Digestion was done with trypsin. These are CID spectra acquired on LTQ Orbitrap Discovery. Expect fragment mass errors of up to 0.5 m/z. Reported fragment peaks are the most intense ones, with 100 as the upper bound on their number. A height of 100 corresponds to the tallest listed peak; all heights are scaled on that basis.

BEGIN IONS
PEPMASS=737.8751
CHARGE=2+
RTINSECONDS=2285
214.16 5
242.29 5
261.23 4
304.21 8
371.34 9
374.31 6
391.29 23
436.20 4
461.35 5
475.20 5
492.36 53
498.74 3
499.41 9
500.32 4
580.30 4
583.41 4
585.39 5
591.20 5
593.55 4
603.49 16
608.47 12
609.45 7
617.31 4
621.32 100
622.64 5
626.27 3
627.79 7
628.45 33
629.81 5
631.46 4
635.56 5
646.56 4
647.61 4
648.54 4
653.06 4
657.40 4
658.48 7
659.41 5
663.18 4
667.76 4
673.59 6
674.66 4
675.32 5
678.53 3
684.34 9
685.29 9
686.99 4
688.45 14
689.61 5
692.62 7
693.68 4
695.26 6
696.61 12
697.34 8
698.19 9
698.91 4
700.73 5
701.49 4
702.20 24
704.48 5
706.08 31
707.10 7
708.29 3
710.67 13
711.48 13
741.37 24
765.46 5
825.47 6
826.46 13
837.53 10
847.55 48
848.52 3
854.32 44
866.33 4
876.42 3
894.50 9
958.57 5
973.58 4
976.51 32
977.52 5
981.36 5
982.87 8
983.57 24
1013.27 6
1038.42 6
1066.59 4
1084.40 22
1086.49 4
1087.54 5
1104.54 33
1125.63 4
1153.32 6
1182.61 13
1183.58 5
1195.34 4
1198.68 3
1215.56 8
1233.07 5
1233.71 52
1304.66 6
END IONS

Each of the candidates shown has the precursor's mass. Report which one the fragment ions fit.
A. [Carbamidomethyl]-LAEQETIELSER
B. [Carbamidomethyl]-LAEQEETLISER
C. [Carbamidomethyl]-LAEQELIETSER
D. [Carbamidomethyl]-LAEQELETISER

Option C, [Carbamidomethyl]-LAEQELIETSER. Matched b and y ions stand at 14 for A, 14 for B, 19 for C and 15 for D.

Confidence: 0.90
Interpreted peaks: 304.21: y2; 391.29: y3; 492.36: y4; 621.32: y5; 847.55: y7; 976.51: y8; 1104.54: y9; 1233.71: y10; 1304.66: y11; 242.29: b2; 371.34: b3; 499.41: b4; 628.45: b5; 741.37: b6; 854.32: b7; 983.57: b8; 1084.40: b9; 374.31: y3-NH3; 958.57: y8-H2O; 1087.54: y9-NH3; 1215.56: y10-H2O; 608.47: y10-H2O(2+); 837.53: b7-NH3; 1066.59: b9-H2O; 214.16: a2; 826.46: a7; 848.52: y7+i; 977.52: y8+i